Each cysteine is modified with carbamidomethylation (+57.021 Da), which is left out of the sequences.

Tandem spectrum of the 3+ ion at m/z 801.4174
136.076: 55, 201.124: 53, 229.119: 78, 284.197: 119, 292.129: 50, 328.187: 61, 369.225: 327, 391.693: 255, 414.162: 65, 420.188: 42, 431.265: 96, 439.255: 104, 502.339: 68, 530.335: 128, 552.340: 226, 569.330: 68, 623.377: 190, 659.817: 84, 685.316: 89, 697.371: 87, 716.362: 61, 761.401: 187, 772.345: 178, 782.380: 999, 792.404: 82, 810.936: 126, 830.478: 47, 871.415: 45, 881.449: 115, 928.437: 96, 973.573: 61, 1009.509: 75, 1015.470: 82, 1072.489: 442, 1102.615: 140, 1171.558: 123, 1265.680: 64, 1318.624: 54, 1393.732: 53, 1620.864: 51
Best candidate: DLVQLKYLEYQQVPNSDPPR
Confidence: 99%
Modifications: none; Elemental formula: C108H168N28O34; Monoisotopic mass: 2401.2278 Da; Bonds covered: 10 of 19; Precursor neutral mass: 2401.230 Da
Fragment assignments: Y immonium = 136.076, a2 = 201.124, b2 = 229.119, int(YQ) = 292.129, b3 = 328.187, y3 = 369.225, y7 2+ = 391.693, int(PNSD) = 414.162, int(YQQ) = 420.188, b5 = 569.330, b11 2+ = 697.371, b12 2+ = 761.401, y7 = 782.380, b13 2+ = 810.936, y8 = 881.449, b8 = 973.573, y9 = 1009.509, b9 = 1102.615, b10 = 1265.680, b11 = 1393.732, b13 = 1620.864

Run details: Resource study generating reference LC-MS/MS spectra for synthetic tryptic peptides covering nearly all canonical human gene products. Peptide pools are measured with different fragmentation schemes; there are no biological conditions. Sample details: run type: standard. Fragmentation type: HCD. Sample: chemically synthesised peptides.